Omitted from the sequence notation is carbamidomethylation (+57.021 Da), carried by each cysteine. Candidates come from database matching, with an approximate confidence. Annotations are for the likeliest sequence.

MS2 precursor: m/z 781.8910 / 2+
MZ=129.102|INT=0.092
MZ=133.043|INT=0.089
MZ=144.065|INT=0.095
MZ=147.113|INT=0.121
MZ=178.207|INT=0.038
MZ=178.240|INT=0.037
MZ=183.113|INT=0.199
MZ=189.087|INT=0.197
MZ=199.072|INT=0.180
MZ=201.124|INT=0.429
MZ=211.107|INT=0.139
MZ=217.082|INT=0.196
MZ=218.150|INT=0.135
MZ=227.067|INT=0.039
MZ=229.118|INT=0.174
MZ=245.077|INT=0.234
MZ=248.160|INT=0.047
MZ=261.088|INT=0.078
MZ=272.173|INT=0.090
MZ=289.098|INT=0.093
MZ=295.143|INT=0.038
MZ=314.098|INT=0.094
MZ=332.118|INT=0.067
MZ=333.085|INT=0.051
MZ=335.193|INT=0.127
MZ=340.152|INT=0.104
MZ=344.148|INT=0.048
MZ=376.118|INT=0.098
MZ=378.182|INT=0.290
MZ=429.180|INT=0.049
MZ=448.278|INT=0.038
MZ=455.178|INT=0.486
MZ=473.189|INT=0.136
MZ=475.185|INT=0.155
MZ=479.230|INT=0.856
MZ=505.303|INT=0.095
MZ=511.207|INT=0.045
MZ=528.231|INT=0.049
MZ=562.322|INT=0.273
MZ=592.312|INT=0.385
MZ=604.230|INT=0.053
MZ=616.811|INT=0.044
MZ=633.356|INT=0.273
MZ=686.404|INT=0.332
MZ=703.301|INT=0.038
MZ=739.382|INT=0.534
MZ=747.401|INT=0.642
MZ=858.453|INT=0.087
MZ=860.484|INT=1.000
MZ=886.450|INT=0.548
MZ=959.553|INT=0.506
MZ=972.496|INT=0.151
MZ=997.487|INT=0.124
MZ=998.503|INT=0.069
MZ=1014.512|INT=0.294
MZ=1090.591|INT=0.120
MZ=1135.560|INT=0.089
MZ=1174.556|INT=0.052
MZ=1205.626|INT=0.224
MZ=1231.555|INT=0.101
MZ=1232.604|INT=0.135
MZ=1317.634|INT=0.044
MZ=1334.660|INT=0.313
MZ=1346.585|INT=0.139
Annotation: 147.113 y1 +K, 248.160 y2 +T, 335.193 y3 +S, 448.278 y4 +L, 505.303 y5 +G, 562.322 y6 +G, 633.356 y7 +A, 747.401 y8 +N, 860.484 y9 +I, 959.553 y10 +V, 1090.591 y11 +M, 1205.626 y12 +D, 1334.660 y13 +E, 229.118 b2 +EV, 473.189 b4 +ED, 604.230 b5 +M, 703.301 b6 +V, 129.102 y1-H2O, 1317.634 y13-NH3, 211.107 b2-H2O, 340.152 b3-H2O, 455.178 b4-H2O, 201.124 a2, 189.087 int ST, 217.082 int ED-CO, 227.067 int ED-H2O, 245.077 int ED, 344.148 int VED, 376.118 int EDM, 475.185 int VEDM
Candidate peptides:
  EVEDMVINAGGLSTK (confidence 99%)
Modifications: none | Chemical formula: C65H111N17O25S | Theoretical neutral mass: 1561.7658 Da | Explained intensity: 53% | Backbone bonds with an ion: 13 of 14 | From protein: Acyl-coenzyme A oxidase (LOC113496636, A0A7E5VTP0) | Organism: Trichoplusia ni | Observed mass: 1561.767 Da | Order not fixed by the main ion series: E1-V2

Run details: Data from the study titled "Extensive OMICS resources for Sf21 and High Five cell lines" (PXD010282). Organisms in this study: Spodoptera frugiperda and Trichoplusia ni. Conditions of this sample: strain: High Five; material: cells; extract: tryptic peptides, high pH reversed-phase prefractionated; method: MaxQuant Andromeda peak list, HCD FTMS. Peptides were generated by digestion with trypsin. The peak lists were processed by MaxQuant, which moves fragments of known charge to their 1+ m/z.